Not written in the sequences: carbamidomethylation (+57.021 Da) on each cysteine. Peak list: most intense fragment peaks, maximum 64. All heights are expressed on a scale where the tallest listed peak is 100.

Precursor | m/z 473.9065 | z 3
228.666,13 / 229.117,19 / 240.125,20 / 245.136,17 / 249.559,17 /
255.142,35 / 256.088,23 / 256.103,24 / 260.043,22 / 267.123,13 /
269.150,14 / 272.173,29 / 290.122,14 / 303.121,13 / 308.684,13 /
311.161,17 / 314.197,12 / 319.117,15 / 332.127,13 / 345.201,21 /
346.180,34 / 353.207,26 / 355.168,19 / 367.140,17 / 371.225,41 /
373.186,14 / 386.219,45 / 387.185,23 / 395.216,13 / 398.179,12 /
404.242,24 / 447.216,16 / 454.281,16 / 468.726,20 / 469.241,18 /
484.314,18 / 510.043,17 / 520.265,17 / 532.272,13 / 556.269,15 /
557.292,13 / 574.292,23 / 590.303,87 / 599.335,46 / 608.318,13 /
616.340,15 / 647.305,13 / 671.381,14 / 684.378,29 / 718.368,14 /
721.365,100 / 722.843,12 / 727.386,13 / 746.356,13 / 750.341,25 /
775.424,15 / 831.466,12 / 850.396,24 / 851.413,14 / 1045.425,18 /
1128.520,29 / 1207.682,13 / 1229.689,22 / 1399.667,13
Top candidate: KELIDACGFNPR (prob. 99%)
PTMs: only the fixed ones
Precursor error: +0.0 ppm
Backbone bonds with an ion: 7 of 11
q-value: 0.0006
From protein: Serine--tRNA ligase, mitochondrial (DIA4, P38705)
Species: Saccharomyces cerevisiae
Precursor neutral mass: 1418.698 Da
Peak annotations:
228.666,13 <?> / 229.117,19 <?> / 240.125,20 <?> / 245.136,17 <?> / 249.559,17 <?> /
255.142,35 <y2-NH3> / 256.088,23 <?> / 256.103,24 <?> / 260.043,22 <?> / 267.123,13 <?> /
269.150,14 <?> / 272.173,29 <y2> / 290.122,14 <?> / 303.121,13 <?> / 308.684,13 <?> /
311.161,17 <?> / 314.197,12 <?> / 319.117,15 <?> / 332.127,13 <?> / 345.201,21 <?> /
346.180,34 <?> / 353.207,26 <?> / 355.168,19 <?> / 367.140,17 <?> / 371.225,41 <b3> /
373.186,14 <?> / 386.219,45 <y3> / 387.185,23 <?> / 395.216,13 <?> / 398.179,12 <?> /
404.242,24 <?> / 447.216,16 <?> / 454.281,16 <?> / 468.726,20 <?> / 469.241,18 <?> /
484.314,18 <b4> / 510.043,17 <?> / 520.265,17 <?> / 532.272,13 <?> / 556.269,15 <?> /
557.292,13 <?> / 574.292,23 <?> / 590.303,87 <y5> / 599.335,46 <b5> / 608.318,13 <?> /
616.340,15 <?> / 647.305,13 <?> / 671.381,14 <?> / 684.378,29 <?> / 718.368,14 <?> /
721.365,100 <?> / 722.843,12 <?> / 727.386,13 <?> / 746.356,13 <?> / 750.341,25 <y6> /
775.424,15 <?> / 831.466,12 <?> / 850.396,24 <?> / 851.413,14 <?> / 1045.425,18 <?> /
1128.520,29 <?> / 1207.682,13 <?> / 1229.689,22 <?> / 1399.667,13 <?>

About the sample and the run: Species: Saccharomyces cerevisiae. Sample conditions: material: mitochondria. Cleaved with trypsin. The data come from impact II. Processing: isotope clusters collapsed and converted to charge 1; other peaks left as measured.